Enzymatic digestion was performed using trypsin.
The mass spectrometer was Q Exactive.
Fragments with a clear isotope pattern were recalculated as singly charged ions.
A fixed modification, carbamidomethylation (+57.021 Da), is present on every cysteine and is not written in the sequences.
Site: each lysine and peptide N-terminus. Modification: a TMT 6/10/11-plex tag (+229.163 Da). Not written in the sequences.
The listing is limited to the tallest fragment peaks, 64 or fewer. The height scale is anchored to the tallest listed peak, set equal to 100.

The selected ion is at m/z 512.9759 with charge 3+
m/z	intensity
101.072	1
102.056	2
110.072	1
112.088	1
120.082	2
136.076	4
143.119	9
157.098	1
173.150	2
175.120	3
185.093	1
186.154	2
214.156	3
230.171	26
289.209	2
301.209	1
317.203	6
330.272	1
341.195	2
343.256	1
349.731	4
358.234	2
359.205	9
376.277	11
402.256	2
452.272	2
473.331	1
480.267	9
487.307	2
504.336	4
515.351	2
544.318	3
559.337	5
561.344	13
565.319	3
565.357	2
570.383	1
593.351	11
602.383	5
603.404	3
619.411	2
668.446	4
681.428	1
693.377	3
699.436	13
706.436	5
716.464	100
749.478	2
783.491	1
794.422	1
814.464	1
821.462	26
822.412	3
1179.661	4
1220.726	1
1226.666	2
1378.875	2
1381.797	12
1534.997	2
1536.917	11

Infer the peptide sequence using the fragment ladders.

Since the precursor at m/z 512.9759 has charge 3+, its neutral mass is 1535.906 Da.

Here is the y series, read from the C-terminus and starting from water plus a proton (19.018):
y1 376.277: +357.259 = K(+229.16)
y3 619.411: +243.134 = a gap that fits R + S (order open)
y4 716.464: +97.053 = P
y(n) 1220.726: +504.262 = an unresolved gap
Delta mass, final y ion to intact peptide (MH+): 316.19 = S with the terminal +229.16

b series, read from the N-terminus, starting from a proton (1.007):
b1 317.203: +316.196 = S with the terminal +229.16
b2 480.267: +163.064 = Y
b3 593.351: +113.084 = L/I
b4 706.436: +113.085 = L/I
b5 821.462: +115.026 = D

Putting the steps together: SYLLDP<243.134>K. This is not a full sequence. L stands for leucine or isoleucine, which have the same mass.

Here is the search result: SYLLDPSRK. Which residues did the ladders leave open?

- SR: calculated 243.133, observed 243.134
Its calculated mass is 1535.908 Da, and the precursor gives 1535.906.

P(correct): 0.99
Explained peaks: 716.464 (y4) | 821.462 (b5) | 230.171 (intact tag) | 699.436 (y4-NH3) | 376.277 (y1) | 1536.917 (precursor) | 593.351 (b3) | 480.267 (b2) | 317.203 (b1) | 602.383 (y3-NH3) | 706.436 (b4) | 349.731 (y4-H2O^2) | 136.076 (imm(Y)) | 452.272 (a2) | 565.357 (a3) | 341.195 (PSR internal) | 289.209 (a1) | 619.411 (y3) | 515.351 (y2-NH3) | 814.464 (y5-NH3) | 185.093 (PS internal) | 112.088 (imm(R-NH3)) | 1220.726 (y8) | 157.098 (PS-CO internal)